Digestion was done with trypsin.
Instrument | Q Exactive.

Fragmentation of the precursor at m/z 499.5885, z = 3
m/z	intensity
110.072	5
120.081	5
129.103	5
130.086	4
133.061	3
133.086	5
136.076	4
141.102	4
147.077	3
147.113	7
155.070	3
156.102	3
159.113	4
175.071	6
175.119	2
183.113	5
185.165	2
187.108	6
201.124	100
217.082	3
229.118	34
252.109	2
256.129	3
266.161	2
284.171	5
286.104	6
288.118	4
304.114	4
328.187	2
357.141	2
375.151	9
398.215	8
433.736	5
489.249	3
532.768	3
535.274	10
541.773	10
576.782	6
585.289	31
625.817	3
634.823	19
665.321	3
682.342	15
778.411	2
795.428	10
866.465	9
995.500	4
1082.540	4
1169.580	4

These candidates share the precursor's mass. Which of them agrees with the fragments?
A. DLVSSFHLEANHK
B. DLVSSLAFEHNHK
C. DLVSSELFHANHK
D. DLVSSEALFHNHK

D fits best.

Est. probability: 0.99
Fragment matches: 201.124: a2 | 229.118: b2 | 585.289: y10++ | 634.823: y11++ | 682.342: y5 | 535.274: y4 | 541.773: y9++ | 795.428: y6 | 375.151: internal SSEA | 866.465: y7 | 398.215: y3 | 147.113: y1 | 175.071: internal SS | 187.108: internal VS | 286.104: internal SSE-H2O | 110.072: imm(H) | 120.081: imm(F) | 129.103: y1-H2O | 284.171: y2 | 433.736: y7++ | 130.086: y1-NH3 | 159.113: internal VS-CO | 288.118: internal SEA | 304.114: internal SSE | 995.500: y8 | 1082.540: y9 | 1169.580: y10 | 147.077: internal SS-CO | 217.082: internal SE | 489.249: y8-H2O++ | 532.768: y9-H2O++ | 625.817: y11-H2O++ | 665.321: y5-NH3 | 252.109: internal HN | 266.161: y2-H2O | 328.187: b3